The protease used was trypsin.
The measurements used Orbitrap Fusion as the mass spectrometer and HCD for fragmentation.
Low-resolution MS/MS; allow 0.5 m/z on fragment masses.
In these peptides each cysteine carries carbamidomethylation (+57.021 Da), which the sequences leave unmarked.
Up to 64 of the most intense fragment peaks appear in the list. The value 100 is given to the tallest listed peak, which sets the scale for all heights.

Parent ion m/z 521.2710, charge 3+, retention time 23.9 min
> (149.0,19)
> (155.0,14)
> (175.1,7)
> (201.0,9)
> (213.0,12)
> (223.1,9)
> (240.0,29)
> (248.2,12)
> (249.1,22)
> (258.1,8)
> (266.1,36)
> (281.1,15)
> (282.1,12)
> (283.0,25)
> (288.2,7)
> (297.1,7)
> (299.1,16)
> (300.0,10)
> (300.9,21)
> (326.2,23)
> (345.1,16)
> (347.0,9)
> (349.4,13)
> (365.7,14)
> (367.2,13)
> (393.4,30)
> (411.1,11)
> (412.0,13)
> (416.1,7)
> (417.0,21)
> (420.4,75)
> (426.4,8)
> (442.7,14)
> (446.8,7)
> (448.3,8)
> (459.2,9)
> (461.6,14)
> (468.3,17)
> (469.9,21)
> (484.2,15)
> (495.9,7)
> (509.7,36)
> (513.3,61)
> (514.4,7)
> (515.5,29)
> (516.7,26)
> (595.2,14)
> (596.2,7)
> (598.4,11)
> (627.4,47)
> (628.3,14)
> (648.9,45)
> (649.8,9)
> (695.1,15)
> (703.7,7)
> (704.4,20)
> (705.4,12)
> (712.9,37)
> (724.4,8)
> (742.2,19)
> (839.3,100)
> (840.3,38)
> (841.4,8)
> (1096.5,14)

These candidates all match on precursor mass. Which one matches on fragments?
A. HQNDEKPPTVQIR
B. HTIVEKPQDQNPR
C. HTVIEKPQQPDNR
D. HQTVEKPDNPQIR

(D)

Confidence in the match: probable
Assigned peaks:
- y1, 175.1
- y2, 288.2
- y3, 416.1
- y4, 513.3
- y5, 627.4
- y7, 839.3
- y7^2, 420.4
- y8^2, 484.2
- y9, 1096.5
- y10^2, 598.4
- y11^2, 648.9
- y12^2, 712.9
- b2, 266.1
- b3, 367.2
- b5, 595.2
- b8^2, 468.3
- b2-NH3, 249.1
- b8-H2O^2, 459.2
- precursor-H2O^3, 515.5
- y4 iso1, 514.4
- b5 iso1, 596.2
- y5 iso1, 628.3
- y7 iso1, 840.3